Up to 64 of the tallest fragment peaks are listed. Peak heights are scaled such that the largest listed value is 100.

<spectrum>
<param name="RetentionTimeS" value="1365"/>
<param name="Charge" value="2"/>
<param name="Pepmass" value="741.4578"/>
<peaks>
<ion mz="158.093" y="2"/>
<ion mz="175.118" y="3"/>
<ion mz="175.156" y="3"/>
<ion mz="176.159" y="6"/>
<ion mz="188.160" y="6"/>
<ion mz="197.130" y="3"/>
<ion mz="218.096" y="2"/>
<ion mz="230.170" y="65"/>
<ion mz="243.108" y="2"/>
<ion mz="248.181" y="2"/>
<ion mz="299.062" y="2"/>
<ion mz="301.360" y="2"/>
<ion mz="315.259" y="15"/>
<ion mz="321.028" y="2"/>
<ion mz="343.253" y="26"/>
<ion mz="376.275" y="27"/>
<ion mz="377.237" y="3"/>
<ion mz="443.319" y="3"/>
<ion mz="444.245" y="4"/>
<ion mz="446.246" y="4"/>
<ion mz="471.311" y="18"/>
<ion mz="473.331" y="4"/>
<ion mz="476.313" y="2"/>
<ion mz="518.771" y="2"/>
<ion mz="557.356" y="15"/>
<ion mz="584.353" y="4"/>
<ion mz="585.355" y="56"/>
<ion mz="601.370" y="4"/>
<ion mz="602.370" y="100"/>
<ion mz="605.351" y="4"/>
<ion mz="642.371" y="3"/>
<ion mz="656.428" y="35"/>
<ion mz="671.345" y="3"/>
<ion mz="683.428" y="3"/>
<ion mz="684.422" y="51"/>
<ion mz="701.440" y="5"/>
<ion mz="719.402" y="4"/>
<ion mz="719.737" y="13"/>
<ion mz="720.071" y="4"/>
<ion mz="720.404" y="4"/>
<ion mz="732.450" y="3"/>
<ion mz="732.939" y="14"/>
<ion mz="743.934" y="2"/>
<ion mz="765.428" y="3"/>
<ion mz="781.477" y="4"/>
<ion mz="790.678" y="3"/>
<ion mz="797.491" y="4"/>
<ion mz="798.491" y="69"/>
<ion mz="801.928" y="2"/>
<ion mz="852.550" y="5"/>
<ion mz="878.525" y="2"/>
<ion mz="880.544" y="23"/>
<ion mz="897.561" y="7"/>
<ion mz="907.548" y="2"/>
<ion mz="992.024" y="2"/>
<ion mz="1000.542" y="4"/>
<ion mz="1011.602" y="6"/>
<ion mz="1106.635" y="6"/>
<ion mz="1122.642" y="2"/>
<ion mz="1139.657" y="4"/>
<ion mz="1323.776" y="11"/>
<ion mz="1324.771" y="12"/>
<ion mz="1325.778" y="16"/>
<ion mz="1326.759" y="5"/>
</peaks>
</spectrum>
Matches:
  [TMT6plex]-LQNVPVPEK[TMT6plex] | 99%
Modifications: a TMT 6/10/11-plex tag on the N-terminus and a TMT 6/10/11-plex tag on K9; Molecular formula: C62[13C]8H118N14[15N]2O18; Theoretical neutral mass: 1480.9019 Da; Bond coverage: 7 of 8; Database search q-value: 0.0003; Source protein: Transforming acidic coiled-coil-containing protein C-terminal domain-containing protein (RCJMB04_5e11, Q5ZLP9); Protein positions: 278-286; Protein's organism: Gallus gallus; Measured neutral mass: 1480.901 Da; Order taken from the database: P7-E8
Fragment assignments: {"197.130": "internal VP", "230.170": "whole tag", "243.108": "internal QN", "315.259": "a1", "343.253": "b1", "376.275": "y1", "443.319": "a2", "471.311": "b2", "557.356": "a3", "584.353": "y3-H2O", "585.355": "b3", "602.370": "y3", "656.428": "a4", "683.428": "y4-H2O", "684.422": "b4", "701.440": "y4", "732.450": "precursor-H2O^2+", "732.939": "precursor-NH3^2+", "781.477": "b5", "798.491": "y5", "852.550": "a6", "880.544": "b6", "897.561": "y6", "1011.602": "y7", "1106.635": "b8", "1122.642": "y8-NH3", "1139.657": "y8"}

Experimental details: Sample organism: Gallus gallus. The study examines how reticuloendotheliosis virus infection changes the proteome of the chicken bursa of Fabricius over time. Uninfected control chickens were compared with chickens 7, 14, 21 and 28 days after intraperitoneal infection, three chickens per group, using TMT labelling with all groups pooled in each multiplexed set. Recorded for this sample: strain: specific-pathogen-free chicken; material: bursa of Fabricius; fraction: 5. The proteins had been digested by trypsin. The spectra come from Q Exactive Plus, and fragmentation was by HCD.